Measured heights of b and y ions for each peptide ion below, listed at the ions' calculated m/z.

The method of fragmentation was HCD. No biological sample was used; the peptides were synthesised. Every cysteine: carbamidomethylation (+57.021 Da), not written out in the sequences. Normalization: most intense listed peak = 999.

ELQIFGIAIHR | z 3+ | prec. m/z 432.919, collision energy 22
<peaks>
175.119 <40> y1+
213.135 <10> y3++
243.134 <50> b2+
248.653 <90> y4++
305.195 <50> y5++
312.178 <80> y2+
333.706 <390> y6++
371.193 <30> b3+
407.240 <999> y7++
425.262 <110> y3+
463.782 <619> y8++
496.299 <300> y4+
527.811 <250> y9++
584.353 <20> y10++
609.383 <40> y5+
666.405 <190> y6+
688.366 <30> b6+
813.473 <90> y7+
</peaks>

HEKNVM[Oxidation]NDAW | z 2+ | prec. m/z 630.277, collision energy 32
<peaks>
205.097 <609> y1+
267.109 <420> b2+
276.134 <280> y2+
378.179 <100> b6++
395.204 <80> b3+
435.200 <150> b7++
492.714 <999> b8++
509.247 <110> b4+
528.232 <210> b9++
608.315 <260> b5+
755.350 <200> b6+
869.393 <100> b7+
984.420 <120> b8+
993.446 <60> y8+
1055.458 <180> b9+
1122.488 <50> y9+
</peaks>

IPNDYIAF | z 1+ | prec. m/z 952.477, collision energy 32
<peaks>
211.144 <100> b2+
237.123 <40> y2+
325.187 <90> b3+
440.214 <440> b4+
603.277 <999> b5+
716.361 <240> b6+
787.398 <60> b7+
839.393 <80> y7+
</peaks>

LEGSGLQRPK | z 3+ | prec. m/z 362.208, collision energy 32
<peaks>
147.113 <120> y1+
243.134 <130> b2+
244.166 <280> y2+
264.666 <30> y4++
321.208 <110> y5++
349.719 <210> y6++
393.235 <240> y7++
400.267 <300> y3+
421.746 <210> y8++
486.267 <90> y9++
528.325 <999> y4+
641.409 <210> y5+
698.431 <529> y6+
785.463 <130> y7+
842.484 <70> y8+
</peaks>

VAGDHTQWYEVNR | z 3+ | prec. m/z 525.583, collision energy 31
<peaks>
171.113 <170> b2+
175.119 <100> y1+
289.162 <110> y2+
340.672 <20> y5++
355.167 <10> b7++
388.230 <260> y3+
448.206 <20> b8++
480.220 <20> b5+
517.273 <529> y4+
581.268 <30> b6+
616.794 <180> y9++
674.307 <50> y10++
680.336 <529> y5+
702.818 <430> y11++
709.326 <160> b7+
738.337 <999> y12++
866.416 <340> y6+
895.406 <120> b8+
994.474 <260> y7+
1058.469 <10> b9+
1095.522 <280> y8+
1187.512 <20> b10+
</peaks>

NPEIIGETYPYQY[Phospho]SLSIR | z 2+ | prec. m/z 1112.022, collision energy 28
<peaks>
175.119 <50> y1+
212.103 <450> b2+
288.203 <40> y2+
341.146 <509> b3+
375.235 <40> y3+
454.230 <669> b4+
567.314 <210> b5+
575.351 <50> y5+
603.781 <40> y9++
624.335 <50> b6+
753.378 <60> b7+
818.381 <50> y6+
1017.489 <40> b9+
1109.503 <100> y8+
1206.555 <999> y9+
1369.619 <320> y10+
1470.667 <330> y11+
1599.709 <60> y12+
1656.731 <699> y13+
1769.815 <330> y14+
1882.899 <110> y15+
</peaks>

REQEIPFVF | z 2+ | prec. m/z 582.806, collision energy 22
<peaks>
166.086 <290> y1+
265.155 <210> y2+
328.672 <30> b5++
377.198 <330> b6++
450.732 <200> b7++
500.267 <330> b8++
509.276 <350> y4+
543.252 <40> b4+
656.336 <799> b5+
900.457 <999> b7+
999.526 <430> b8+
</peaks>

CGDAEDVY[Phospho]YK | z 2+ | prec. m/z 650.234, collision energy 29
<peaks>
147.113 <200> y1+
218.059 <410> b2+
310.176 <230> y2+
333.086 <999> b3+
404.123 <230> b4+
533.166 <110> b5+
553.206 <749> y3+
648.193 <120> b6+
652.274 <440> y4+
747.261 <30> b7+
767.301 <939> y5+
896.344 <529> y6+
967.381 <659> y7+
1082.408 <480> y8+
1139.429 <350> y9+
</peaks>

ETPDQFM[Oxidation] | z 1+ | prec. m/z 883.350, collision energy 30
<peaks>
166.053 <190> y1+
231.098 <20> b2+
313.122 <360> y2+
441.180 <90> y3+
556.207 <50> y4+
571.236 <70> b5+
653.260 <999> y5+
718.304 <30> b6+
754.308 <20> y6+
</peaks>

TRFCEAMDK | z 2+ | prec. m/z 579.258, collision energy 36
<peaks>
147.113 <789> y1+
258.156 <140> b2+
262.140 <829> y2+
347.652 <90> b5++
383.171 <30> b6++
393.180 <230> y3+
405.224 <30> b3+
464.217 <150> y4+
565.255 <210> b4+
593.260 <80> y5+
694.298 <999> b5+
753.291 <30> y6+
765.335 <999> b6+
896.375 <460> b7+
900.359 <120> y7+
1011.402 <779> b8+
</peaks>

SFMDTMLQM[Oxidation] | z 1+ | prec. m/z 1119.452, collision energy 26
<peaks>
166.053 <150> y1+
235.108 <130> b2+
294.112 <759> y2+
407.196 <659> y3+
481.175 <350> b4+
538.236 <589> y4+
582.223 <579> b5+
639.284 <270> y5+
713.263 <929> b6+
754.311 <180> y6+
826.347 <999> b7+
885.352 <290> y7+
954.406 <420> b8+
</peaks>

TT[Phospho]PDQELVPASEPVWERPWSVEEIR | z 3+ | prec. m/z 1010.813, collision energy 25
<peaks>
283.069 <20> b2+
288.203 <10> y2+
495.149 <10> b4+
623.207 <20> b5+
743.875 <10> y11++
752.250 <20> b6+
841.936 <40> y13++
865.334 <20> b7+
949.973 <20> y15++
964.402 <70> b8+
1034.018 <999> y17++
1083.553 <170> y18++
1140.095 <120> y19++
1204.616 <70> y20++
1268.645 <20> y21++
1374.685 <20> y23++
</peaks>

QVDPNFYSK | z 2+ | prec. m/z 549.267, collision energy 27
<peaks>
147.113 <140> y1+
228.134 <150> b2+
234.145 <220> y2+
343.161 <50> b3+
378.190 <719> y6++
397.208 <240> y3+
435.703 <210> y7++
544.277 <140> y4+
658.320 <160> y5+
755.372 <999> y6+
870.399 <759> y7+
</peaks>